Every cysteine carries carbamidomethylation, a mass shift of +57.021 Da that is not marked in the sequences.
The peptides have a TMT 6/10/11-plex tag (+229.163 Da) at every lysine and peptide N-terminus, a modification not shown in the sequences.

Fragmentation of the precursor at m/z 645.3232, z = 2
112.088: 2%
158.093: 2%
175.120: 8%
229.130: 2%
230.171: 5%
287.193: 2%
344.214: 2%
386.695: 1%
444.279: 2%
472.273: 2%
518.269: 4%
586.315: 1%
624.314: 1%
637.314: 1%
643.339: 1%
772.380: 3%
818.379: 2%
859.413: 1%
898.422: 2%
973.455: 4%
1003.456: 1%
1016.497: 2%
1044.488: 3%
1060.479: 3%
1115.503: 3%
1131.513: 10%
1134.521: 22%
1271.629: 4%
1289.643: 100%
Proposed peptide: GGQGGGQ[Deamidated]SGGAAR 99%
Modified residues: deamidation on Q7 | Molecular formula: C47[13C]4H85N18[15N]O20 | Error: -0.3 ppm | Bond coverage: 10 of 12 | Source protein: Single-stranded DNA-binding protein (ssb, Q0KEL9) | Position in protein: 148-160 | Measured neutral mass: 1288.632 Da
Annotation: 1289.64 (p), 175.12 (y1), 230.17 (tag ion), 518.27 (y6), 973.46 (b10), 772.38 (b7), 1044.49 (b11), 158.09 (y1-NH3), 472.27 (b3), 229.13 (y2-NH3), 818.38 (y10), 898.42 (b9-H2O), 287.19 (b1), 444.28 (a3), 112.09 (imm R-NH3), 1016.50 (a11), 344.21 (b2), 1003.46 (y12), 859.41 (b8), 643.34 (b6), 586.32 (b5)

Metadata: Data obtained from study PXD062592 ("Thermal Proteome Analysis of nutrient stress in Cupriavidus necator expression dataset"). Taxon: Cupriavidus necator H16. The study examines how Cupriavidus necator H16 responds to nitrogen limitation, which induces PHA bioplastic production. Cells were grown 48 h in minimal gluconate medium with full or limited ammonium. They were compared by expression proteomics and by TMT-labelled thermal proteome profiling of intact cells across a heat gradient. Recorded for this sample: strain: H16; material: cells. For digestion, trypsin was used. MS/MS acquired on Q Exactive. Where isotope peaks gave a fragment's charge, it was converted to its singly charged m/z.